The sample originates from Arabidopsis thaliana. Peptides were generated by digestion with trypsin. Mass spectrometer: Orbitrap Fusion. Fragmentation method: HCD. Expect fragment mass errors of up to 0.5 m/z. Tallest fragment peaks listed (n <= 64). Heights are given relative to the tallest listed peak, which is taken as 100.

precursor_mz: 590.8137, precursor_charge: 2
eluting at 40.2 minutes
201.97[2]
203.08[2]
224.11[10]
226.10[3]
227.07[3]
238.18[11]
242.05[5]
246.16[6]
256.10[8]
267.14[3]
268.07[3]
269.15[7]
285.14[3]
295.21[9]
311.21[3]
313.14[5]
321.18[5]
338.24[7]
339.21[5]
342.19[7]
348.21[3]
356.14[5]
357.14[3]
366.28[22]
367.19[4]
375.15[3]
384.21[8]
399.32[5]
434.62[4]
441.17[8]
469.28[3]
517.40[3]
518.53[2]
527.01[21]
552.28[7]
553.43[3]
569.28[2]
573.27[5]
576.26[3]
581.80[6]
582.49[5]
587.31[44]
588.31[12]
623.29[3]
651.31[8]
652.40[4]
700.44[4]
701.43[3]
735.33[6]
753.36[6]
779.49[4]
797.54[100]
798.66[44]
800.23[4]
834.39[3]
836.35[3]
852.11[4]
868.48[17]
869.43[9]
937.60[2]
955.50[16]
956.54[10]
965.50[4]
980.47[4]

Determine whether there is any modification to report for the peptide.
No modifications to list.

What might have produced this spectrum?
AGPSAPLPDEVK
Reliability: 99%

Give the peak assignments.
226.10 b3, 246.16 y2, 285.14 a4, 295.21 b4-H2O, 313.14 b4, 356.14 a5, 366.28 b5-H2O, 375.15 y3, 384.21 b5, 527.01 y10^2, 569.28 y5-H2O, 576.26 b7-H2O, 587.31 y5, 588.31 y5 iso1, 700.44 y6, 779.49 y7-H2O, 797.54 y7, 798.66 y7 iso1, 868.48 y8, 869.43 y8 iso1, 937.60 y9-H2O, 955.50 y9, 956.54 y9 iso1

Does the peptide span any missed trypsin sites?
Missed sites: 0.

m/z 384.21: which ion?
m/z 384.21 represents b5, namely the first 5 residues (AGPSA), charge 1+.

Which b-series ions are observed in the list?
b3, b4 and b5.